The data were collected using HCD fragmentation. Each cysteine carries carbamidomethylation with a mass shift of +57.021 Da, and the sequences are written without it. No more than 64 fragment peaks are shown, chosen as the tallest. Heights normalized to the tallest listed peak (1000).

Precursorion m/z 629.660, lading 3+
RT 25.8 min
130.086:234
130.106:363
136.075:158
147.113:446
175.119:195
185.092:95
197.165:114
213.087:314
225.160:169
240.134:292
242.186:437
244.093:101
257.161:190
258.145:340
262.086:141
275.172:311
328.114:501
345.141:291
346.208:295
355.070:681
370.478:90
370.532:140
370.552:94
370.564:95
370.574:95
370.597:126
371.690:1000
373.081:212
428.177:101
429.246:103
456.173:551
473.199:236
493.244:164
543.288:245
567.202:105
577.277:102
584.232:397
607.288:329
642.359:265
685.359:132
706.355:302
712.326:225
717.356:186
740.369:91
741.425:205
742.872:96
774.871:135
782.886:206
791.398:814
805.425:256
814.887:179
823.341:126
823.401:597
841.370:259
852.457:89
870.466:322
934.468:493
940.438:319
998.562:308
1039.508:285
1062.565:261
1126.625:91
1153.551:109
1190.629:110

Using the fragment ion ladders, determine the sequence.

Precursor: m/z 629.660; charge: 3+; neutral mass: 1885.958 Da.

In the y series, reading runs from the C-terminus and begins at water plus a proton (19.018):
y1 147.113: +128.095 = K
y2 275.172: +128.059 = Q
y3 346.208: +71.036 = A
y4 493.244: +147.036 = M(+15.99)
y5 607.288: +114.044 = N
y6 706.355: +99.067 = V
y7 805.425: +99.070 = V
y8 934.468: +129.043 = E
y9 1062.565: +128.097 = K
y10 1190.629: +128.064 = Q
Whole peptide (MH+) minus the last y ion: 696.34 = a gap (residues unknown)

From these steps alone: [696.34]QKEVVNM(ox)AQK.

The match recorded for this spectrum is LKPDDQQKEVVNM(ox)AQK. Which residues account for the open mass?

LKPDDQ accounts for the 696.34 gap (calc. 696.344).
Peptide mass: 1885.957 Da (calculated).

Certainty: 0.99
Annotated peaks: 130.086 -> y1-NH3 | 147.113 -> y1 | 225.160 -> b2-NH3 | 242.186 -> b2 | 257.161 -> y2-H2O | 258.145 -> y2-NH3 | 275.172 -> y2 | 328.114 -> internal PDD | 346.208 -> y3 | 429.246 -> y4-CH4SO | 456.173 -> internal PDDQ | 493.244 -> y4 | 543.288 -> y5-CH4SO | 584.232 -> internal PDDQQ | 607.288 -> y5 | 642.359 -> y6-CH4SO | 685.359 -> y12-CH4SO++ | 706.355 -> y6 | 712.326 -> internal PDDQQK | 717.356 -> y12++ | 741.425 -> y7-CH4SO | 742.872 -> y13-CH4SO++ | 774.871 -> y13++ | 791.398 -> y14-CH4SO++ | 805.425 -> y7 | 814.887 -> y14-NH3++ | 823.401 -> y14++ | 870.466 -> y8-CH4SO | 934.468 -> y8 | 998.562 -> y9-CH4SO | 1062.565 -> y9 | 1126.625 -> y10-CH4SO | 1190.629 -> y10